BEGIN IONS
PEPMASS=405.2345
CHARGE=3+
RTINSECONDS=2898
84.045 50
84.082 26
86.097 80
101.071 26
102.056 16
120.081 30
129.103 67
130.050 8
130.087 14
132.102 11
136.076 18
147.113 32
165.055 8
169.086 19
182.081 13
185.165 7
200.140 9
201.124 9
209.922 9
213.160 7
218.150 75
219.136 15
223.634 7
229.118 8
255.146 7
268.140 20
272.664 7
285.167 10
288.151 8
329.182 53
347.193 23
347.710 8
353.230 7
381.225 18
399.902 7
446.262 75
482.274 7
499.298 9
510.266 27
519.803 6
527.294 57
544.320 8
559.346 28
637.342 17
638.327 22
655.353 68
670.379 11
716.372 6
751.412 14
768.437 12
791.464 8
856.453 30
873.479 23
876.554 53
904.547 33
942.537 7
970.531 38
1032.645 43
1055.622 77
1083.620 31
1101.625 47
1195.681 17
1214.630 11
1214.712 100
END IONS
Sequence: QRLEQLVEAK, 99%
Modified residues: none
Calculated monoisotopic mass: 1212.6826 Da
Intensity explained: 56%
Protein match: Ras association domain-containing protein 4 (RASSF4, Q9H2L5)
Protein positions: 312-321
Precursor neutral mass: 1212.682 Da
Fragment annotation: {"86.10": "Imm-L/I", "446.26": "y4", "218.15": "y2", "655.35": "b5", "129.10": "y1-H2O", "527.29": "b4", "329.18": "y3-H2O", "84.05": "Imm-E-H2O", "147.11": "y1", "559.35": "y5", "510.27": "b4-NH3", "101.07": "a1", "84.08": "Imm-K-NH3", "347.19": "y3", "638.33": "b5-NH3", "268.14": "b2-NH3", "381.23": "b3-NH3", "637.34": "b5-H2O", "102.06": "Imm-E", "130.09": "y1-NH3", "751.41": "b6-NH3", "768.44": "b6", "670.38": "y6-NH3", "285.17": "b2", "499.30": "a4", "200.14": "y2-H2O", "201.12": "y2-NH3", "229.12": "internal-VE", "185.17": "internal-LV-CO", "213.16": "internal-LV", "223.63": "y4++", "255.15": "b4-H2O++"}

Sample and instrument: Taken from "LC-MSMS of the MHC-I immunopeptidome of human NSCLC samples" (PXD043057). The sample material stems from Homo sapiens. Experimental condition: material: lung tumor tissue; clinical group: non-small cell lung carcinoma; extract: MHC class I immunoprecipitation (W6/32), eluted peptides. Digestion protocol: none (no protease). Acquisition was done on orbitrap.